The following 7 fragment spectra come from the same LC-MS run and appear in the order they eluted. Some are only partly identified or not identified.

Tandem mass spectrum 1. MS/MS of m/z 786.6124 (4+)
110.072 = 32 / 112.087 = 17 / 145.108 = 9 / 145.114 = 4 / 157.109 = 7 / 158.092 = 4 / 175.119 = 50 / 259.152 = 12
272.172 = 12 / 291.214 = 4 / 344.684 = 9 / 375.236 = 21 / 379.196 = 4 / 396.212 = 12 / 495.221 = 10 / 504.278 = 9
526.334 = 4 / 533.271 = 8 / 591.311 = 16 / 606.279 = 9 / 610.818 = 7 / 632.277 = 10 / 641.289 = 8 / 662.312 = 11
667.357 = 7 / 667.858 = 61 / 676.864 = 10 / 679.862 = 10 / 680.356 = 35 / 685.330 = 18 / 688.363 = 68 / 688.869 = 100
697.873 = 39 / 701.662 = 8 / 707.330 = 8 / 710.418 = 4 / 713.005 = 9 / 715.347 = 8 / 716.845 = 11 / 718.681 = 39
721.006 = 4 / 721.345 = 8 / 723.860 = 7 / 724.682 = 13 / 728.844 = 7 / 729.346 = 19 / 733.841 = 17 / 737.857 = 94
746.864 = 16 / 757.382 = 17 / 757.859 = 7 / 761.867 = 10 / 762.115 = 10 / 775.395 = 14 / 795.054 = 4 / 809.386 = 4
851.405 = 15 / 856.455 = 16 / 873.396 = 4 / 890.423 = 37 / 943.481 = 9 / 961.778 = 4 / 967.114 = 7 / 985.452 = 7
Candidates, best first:
1. (itraq4)-NHHELDHRERESSTNNSVS(ph)PSESLR via the M+2 peak (prob. 98%)
What each peak is: 175.119 -> y1+, 375.236 -> y3+, 504.278 -> y4+, 591.311 -> y5+, 688.363 -> y6+, 344.684 -> y6++, 259.152 -> b1+, 396.212 -> b2+, 533.271 -> b3+, 662.312 -> b4+, 775.395 -> b5+, 890.423 -> b6+, 157.109 -> y1-H2O+, 158.092 -> y1-NH3+, 856.455 -> y8-H3PO4+, 943.481 -> y9-H3PO4+, 757.382 -> b5-H2O+, 379.196 -> b5-H2O++, 873.396 -> b6-NH3+, 985.452 -> b15-NH3++, 495.221 -> int. HELD, 110.072 -> imm H, 112.087 -> imm R-NH3, 145.108 -> tag ion

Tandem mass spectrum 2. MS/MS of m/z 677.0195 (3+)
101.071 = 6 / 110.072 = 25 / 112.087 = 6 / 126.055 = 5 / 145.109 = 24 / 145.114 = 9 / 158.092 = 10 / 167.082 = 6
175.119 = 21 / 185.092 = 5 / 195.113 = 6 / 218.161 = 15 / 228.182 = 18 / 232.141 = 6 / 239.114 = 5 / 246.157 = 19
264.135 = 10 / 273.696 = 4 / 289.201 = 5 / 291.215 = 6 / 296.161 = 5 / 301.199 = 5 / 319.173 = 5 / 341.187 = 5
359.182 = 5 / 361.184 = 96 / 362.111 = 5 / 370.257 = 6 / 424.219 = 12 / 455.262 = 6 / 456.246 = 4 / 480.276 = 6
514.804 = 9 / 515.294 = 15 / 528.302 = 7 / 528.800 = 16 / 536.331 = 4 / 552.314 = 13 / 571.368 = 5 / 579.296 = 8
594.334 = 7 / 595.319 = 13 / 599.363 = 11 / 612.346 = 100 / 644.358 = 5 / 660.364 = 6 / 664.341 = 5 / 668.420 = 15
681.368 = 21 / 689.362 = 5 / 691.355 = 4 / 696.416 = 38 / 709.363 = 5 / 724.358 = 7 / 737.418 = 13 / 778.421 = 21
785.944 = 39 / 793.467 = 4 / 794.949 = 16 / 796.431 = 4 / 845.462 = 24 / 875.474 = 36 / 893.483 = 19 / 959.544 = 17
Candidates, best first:
1. (itraq4)-TNPPTQK(itraq4)PPS(ph)PPVSGR via the M+1 peak (prob. 85%)
2. (itraq4)-TNPPT(ph)QK(itraq4)PPSPPVSGR via the M+1 peak (prob. 10%)
The fragments leave the site open.
What each peak is (best match): 175.119 -> y1+, 232.141 -> y2+, 319.173 -> y3+, 515.294 -> y5+, 612.346 -> y6+, 246.157 -> b1+, 158.092 -> y1-NH3+, 594.334 -> y6-H2O+, 595.319 -> y6-NH3+, 681.368 -> y7-H3PO4+, 341.187 -> y7-H3PO4++, 778.421 -> y8-H3PO4+, 875.474 -> y9-H3PO4+, 737.418 -> y13-H3PO4++, 785.944 -> y14-H3PO4++, 218.161 -> a1+, 296.161 -> int. PPT, 362.111 -> int. PPS(ph), 424.219 -> int. PPTQ, 599.363 -> int. PTQK(itraq4), 696.416 -> int. PPTQK(itraq4), 793.467 -> int. PPTQK(itraq4)P, 101.071 -> imm Q, 112.087 -> imm R-NH3, 145.109 -> tag ion

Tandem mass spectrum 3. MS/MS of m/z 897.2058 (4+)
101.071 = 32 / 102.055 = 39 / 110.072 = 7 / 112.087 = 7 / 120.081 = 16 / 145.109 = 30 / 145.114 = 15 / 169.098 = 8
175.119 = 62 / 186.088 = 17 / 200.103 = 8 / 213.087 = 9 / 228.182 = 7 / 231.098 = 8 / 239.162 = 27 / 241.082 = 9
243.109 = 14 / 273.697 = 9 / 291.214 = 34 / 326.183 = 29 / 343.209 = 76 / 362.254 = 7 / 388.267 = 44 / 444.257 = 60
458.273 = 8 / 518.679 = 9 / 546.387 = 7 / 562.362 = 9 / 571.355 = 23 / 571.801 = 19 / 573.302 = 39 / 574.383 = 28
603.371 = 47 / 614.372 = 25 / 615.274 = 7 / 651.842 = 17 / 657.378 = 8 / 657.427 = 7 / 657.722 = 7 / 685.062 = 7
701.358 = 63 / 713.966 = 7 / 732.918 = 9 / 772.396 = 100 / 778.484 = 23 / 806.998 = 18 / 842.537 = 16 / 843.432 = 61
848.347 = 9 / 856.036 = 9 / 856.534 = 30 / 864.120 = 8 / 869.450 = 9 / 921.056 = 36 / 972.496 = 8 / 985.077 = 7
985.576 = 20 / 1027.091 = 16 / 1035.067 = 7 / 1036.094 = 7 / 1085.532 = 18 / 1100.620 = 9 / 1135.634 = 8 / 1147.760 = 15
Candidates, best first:
1. (itraq4)-AK(itraq4)DK(itraq4)K(itraq4)PS(ph)LEGVEETESN(deam)GGQAAQETPAR via the M+1 peak (prob. 65%)
2. (itraq4)-AK(itraq4)DK(itraq4)K(itraq4)PS(ph)LEGVEETESNGGQAAQETPAR via the M+2 peak (prob. 25%)
Deamidation and a 13C precursor both add about 1 Da.
What each peak is (best match): 175.119 -> y1+, 343.209 -> y3+, 444.257 -> y4+, 573.302 -> y5+, 701.358 -> y6+, 772.396 -> y7+, 843.432 -> y8+, 1085.532 -> y11+, 603.371 -> b3+, 1147.760 -> b5+, 574.383 -> b5++, 326.183 -> y3-NH3+, 657.427 -> b7-H3PO4++, 713.966 -> b8-H3PO4++, 778.484 -> b9-H3PO4++, 806.998 -> b10-H3PO4++, 856.534 -> b11-H3PO4++, 921.056 -> b12-H3PO4++, 985.576 -> b13-H3PO4++, 1036.094 -> b14-H3PO4++, 1100.620 -> b15-H3PO4++, 169.098 -> int. PA, 186.088 -> int. GQ, 200.103 -> int. QA, 213.087 -> int. ET-H2O, 231.098 -> int. ET, 243.109 -> int. GGQ, 101.071 -> imm Q, 102.055 -> imm E, 112.087 -> imm R-NH3, 145.109 -> tag ion

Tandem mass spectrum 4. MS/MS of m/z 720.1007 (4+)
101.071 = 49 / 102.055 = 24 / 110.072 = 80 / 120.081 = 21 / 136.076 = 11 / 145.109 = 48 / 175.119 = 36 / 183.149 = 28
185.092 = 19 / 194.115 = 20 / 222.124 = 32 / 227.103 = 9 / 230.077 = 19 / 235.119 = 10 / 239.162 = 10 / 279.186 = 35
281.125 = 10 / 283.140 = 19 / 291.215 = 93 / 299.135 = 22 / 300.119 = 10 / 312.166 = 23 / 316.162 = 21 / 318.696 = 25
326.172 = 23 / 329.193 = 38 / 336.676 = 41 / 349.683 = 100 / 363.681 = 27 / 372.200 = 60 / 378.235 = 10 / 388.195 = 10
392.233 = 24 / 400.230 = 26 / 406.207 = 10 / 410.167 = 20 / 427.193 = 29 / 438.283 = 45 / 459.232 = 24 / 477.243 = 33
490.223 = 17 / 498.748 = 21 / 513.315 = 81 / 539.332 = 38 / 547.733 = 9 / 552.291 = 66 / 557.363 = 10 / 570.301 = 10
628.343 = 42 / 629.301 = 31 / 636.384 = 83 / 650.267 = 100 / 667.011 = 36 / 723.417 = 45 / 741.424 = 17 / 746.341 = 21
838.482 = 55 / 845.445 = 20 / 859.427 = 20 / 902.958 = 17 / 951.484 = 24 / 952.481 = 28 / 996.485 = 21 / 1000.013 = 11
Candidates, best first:
1. (itraq4)-SSSATS(ph)PPGQLPHHSNTQPLDLAPGR via the M+1 peak (prob. 70%)
2. (itraq4)-SSSAT(ph)SPPGQLPHHSNTQPLDLAPGR via the M+1 peak (prob. 15%)
The fragments leave the site open.
What each peak is (best match): 175.119 -> y1+, 329.193 -> y3+, 400.230 -> y4+, 513.315 -> y5+, 628.343 -> y6+, 741.424 -> y7+, 838.482 -> y8+, 406.207 -> b3+, 477.243 -> b4+, 312.166 -> y3-NH3+, 723.417 -> y7-H2O+, 388.195 -> b3-H2O+, 459.232 -> b4-H2O+, 283.140 -> int. PGQ, 326.172 -> int. PLD, 101.071 -> imm Q, 110.072 -> imm H, 145.109 -> tag ion

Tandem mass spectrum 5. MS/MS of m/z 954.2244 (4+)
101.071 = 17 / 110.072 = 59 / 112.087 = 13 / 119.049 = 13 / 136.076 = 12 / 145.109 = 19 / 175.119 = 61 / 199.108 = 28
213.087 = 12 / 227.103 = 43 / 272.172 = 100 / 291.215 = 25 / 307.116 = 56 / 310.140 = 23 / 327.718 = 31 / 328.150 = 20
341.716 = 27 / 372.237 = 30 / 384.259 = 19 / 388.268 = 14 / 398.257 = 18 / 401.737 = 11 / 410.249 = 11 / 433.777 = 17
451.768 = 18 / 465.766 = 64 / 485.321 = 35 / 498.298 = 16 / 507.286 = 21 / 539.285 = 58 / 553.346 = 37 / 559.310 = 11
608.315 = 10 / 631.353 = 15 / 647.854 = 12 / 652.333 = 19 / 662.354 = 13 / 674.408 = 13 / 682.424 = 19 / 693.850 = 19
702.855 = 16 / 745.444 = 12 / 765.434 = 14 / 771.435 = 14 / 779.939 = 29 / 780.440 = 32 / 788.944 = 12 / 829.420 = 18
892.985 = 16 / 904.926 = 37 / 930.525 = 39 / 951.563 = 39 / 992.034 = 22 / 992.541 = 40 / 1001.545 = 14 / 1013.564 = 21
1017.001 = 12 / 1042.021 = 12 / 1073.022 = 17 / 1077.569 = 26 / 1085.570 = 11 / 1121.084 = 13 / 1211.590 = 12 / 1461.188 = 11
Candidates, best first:
1. (itraq4)-K(itraq4)EQAGQM(ox)PETAAGEPTPEPPRTSS(ph)PTSLPPLAR via the M+1 peak (prob. 70%)
2. (itraq4)-K(itraq4)EQAGQM(ox)PETAAGEPTPEPPRTS(ph)SPTSLPPLAR via the M+1 peak (prob. 10%)
3. (itraq4)-K(itraq4)EQAGQM(ox)PETAAGEPTPEPPRT(ph)SSPTSLPPLAR via the M+1 peak (prob. 5%)
The fragments leave the site open.
What each peak is (best match): 175.119 -> y1+, 553.346 -> y5+, 951.563 -> y9+, 674.408 -> b3+, 745.444 -> b4+, 401.737 -> b5++, 930.525 -> b6+, 465.766 -> b6++, 1077.569 -> b7+, 539.285 -> b7++, 652.333 -> b9++, 702.855 -> b10++, 779.939 -> y15-H3PO4++, 892.985 -> y17-H3PO4++, 992.034 -> y19-H3PO4++, 1013.564 -> b7-CH4SO+, 693.850 -> b10-H2O++, 310.140 -> int. PET-H2O, 328.150 -> int. PET, 101.071 -> imm Q, 112.087 -> imm R-NH3, 145.109 -> tag ion, 780.440 -> y15-H3PO4++ iso1, 992.541 -> y19-H3PO4++ iso1

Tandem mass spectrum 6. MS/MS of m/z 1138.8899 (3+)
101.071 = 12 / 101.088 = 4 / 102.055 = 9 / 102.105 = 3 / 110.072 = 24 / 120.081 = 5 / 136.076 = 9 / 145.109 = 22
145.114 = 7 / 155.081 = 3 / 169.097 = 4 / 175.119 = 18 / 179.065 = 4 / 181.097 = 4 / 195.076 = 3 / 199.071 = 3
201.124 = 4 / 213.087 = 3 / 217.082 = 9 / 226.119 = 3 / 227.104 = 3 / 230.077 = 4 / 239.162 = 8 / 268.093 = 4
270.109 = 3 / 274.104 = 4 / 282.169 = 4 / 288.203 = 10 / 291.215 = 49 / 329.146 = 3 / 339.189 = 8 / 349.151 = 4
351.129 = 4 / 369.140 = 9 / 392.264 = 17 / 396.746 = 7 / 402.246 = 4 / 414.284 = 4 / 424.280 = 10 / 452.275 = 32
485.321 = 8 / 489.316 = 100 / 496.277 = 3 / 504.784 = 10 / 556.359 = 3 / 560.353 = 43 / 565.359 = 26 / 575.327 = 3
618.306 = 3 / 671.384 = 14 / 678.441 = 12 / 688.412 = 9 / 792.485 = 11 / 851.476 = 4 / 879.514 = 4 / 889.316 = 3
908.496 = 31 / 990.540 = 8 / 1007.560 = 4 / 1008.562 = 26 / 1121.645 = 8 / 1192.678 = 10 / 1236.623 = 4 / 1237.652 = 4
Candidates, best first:
1. (itraq4)-HGIILNSEIATNGETS(ph)DTVNDVGYQAPTK(itraq4) via the M+2 peak (prob. 35%)
2. (itraq4)-HGIILNSEIATNGETSDT(ph)VNDVGYQAPTK(itraq4) via the M+2 peak (prob. 25%)
3. (itraq4)-HGIILNSEIATNGET(ph)SDTVNDVGYQAPTK(itraq4) via the M+2 peak (prob. 15%)
4. (itraq4)-HGIILNSEIAT(ph)NGETSDTVNDVGYQAPTK(itraq4) via the M+2 peak (prob. 10%)
The fragments leave the site open.
What each peak is (best match): 291.215 -> y1+, 392.264 -> y2+, 489.316 -> y3+, 560.353 -> y4+, 688.412 -> y5+, 851.476 -> y6+, 908.496 -> y7+, 1007.560 -> y8+, 282.169 -> b1+, 339.189 -> b2+, 452.275 -> b3+, 565.359 -> b4+, 678.441 -> b5+, 792.485 -> b6+, 396.746 -> b6++, 879.514 -> b7+, 1008.562 -> b8+, 504.784 -> b8++, 1121.645 -> b9+, 1192.678 -> b10+, 671.384 -> y5-NH3+, 424.280 -> a3+, 169.097 -> int. AP, 199.071 -> int. SE-H2O, 201.124 -> int. TV, 217.082 -> int. SE, 230.077 -> int. ND, 329.146 -> int. VND, 349.151 -> int. GYQ, 101.071 -> imm Q, 102.055 -> imm E, 110.072 -> imm H, 136.076 -> imm Y, 145.109 -> tag ion

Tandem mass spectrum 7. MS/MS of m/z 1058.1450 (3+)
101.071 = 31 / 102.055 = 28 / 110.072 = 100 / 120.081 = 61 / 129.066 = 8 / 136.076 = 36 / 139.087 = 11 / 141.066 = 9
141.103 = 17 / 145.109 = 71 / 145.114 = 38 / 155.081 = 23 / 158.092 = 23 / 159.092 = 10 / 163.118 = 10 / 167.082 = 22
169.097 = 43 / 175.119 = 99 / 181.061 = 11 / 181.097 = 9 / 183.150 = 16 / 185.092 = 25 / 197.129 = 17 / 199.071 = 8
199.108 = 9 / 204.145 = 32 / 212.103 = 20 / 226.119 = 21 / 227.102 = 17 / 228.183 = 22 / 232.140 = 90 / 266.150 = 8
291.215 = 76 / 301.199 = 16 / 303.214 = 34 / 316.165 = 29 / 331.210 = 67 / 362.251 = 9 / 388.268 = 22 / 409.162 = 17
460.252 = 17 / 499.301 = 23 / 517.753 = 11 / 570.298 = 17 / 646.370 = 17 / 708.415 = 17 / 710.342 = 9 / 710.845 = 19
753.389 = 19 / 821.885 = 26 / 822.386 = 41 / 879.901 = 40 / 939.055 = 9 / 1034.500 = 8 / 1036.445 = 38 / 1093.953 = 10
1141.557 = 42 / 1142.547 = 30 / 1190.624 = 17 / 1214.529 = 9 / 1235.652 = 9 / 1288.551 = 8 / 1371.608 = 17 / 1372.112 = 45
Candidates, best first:
1. (itraq4)-SVPAFLQDES(ph)DDRETDTASESSYQLR via the M+2 peak (prob. 80%)
What each peak is: 175.119 -> y1+, 753.389 -> y6+, 1141.557 -> y10+, 821.885 -> y14++, 232.140 -> b1+, 331.210 -> b2+, 499.301 -> b4+, 646.370 -> b5+, 158.092 -> y1-NH3+, 1371.608 -> y24-H3PO4++, 204.145 -> a1+, 303.214 -> a2+, 316.165 -> int. PAF, 101.071 -> imm Q, 102.055 -> imm E, 120.081 -> imm F, 136.076 -> imm Y, 145.109 -> tag ion, 822.386 -> y14++ iso1, 1372.112 -> y24-H3PO4++ iso1

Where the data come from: The biological material was derived from Mus musculus. The sample: material: primary astrocytes; extract: singly phosphorylated peptides; fraction: 2. The digest was prepared with trypsin. The mass spectrometer was Q Exactive.